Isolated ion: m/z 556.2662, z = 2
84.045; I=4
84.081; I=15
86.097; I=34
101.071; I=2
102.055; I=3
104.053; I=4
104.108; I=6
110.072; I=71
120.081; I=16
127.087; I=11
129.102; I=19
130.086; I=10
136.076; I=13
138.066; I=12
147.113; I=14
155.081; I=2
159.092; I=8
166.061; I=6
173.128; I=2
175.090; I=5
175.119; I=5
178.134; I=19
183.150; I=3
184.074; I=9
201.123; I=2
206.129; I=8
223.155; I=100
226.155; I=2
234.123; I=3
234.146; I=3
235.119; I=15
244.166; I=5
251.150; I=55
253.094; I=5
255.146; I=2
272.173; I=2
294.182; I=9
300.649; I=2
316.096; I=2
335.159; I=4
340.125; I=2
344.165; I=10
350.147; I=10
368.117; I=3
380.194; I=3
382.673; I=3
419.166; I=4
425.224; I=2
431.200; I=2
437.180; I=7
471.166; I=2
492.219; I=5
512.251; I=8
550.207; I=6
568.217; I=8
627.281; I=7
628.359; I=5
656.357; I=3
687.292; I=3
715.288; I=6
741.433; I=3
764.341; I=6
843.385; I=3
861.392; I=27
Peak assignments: y1 +K (147.11), y2 +F (294.18), y3 +M (425.22), y4 +S (512.25), y5 +D (627.28), y6 +H (764.34), y6++ (382.67), y7 +P (861.39), y7++ (431.20), b2 +HL (251.15), b5++ +PHD (300.65), b6++ +S (344.17), y1-H2O (129.10), y1-NH3 (130.09), y7-H2O (843.39), b6-H2O++ (335.16), a2 (223.16), internal PH (235.12), internal HD (253.09), internal HDS (340.13), internal PHD (350.15), internal PHDS (437.18), internal HDSM (471.17), internal PHDSM (568.22), internal PHDSMF (715.29), immonium K-NH3 (84.08), immonium L/I (86.10), immonium M (104.05), immonium H (110.07), immonium F (120.08)
Top hit: HLPHDSMFK
How sure: confident, 99%
Could also be: none
Mods: none
Error: -9.2 ppm
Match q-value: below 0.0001
Source protein: Citrate synthase (CS, A0ABI7ZYG6)
Residues the ladder does not order: H1-L2

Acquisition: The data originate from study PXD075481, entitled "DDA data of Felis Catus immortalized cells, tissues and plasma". The sample analysed here came from Felis catus. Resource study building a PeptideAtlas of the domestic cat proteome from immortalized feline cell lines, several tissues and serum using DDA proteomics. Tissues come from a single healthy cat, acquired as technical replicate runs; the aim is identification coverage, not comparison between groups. Experimental condition: material: brain tissue; health: healthy. The digesting enzyme was trypsin. Peptides were fragmented with HCD and the spectra were recorded on Q Exactive HF.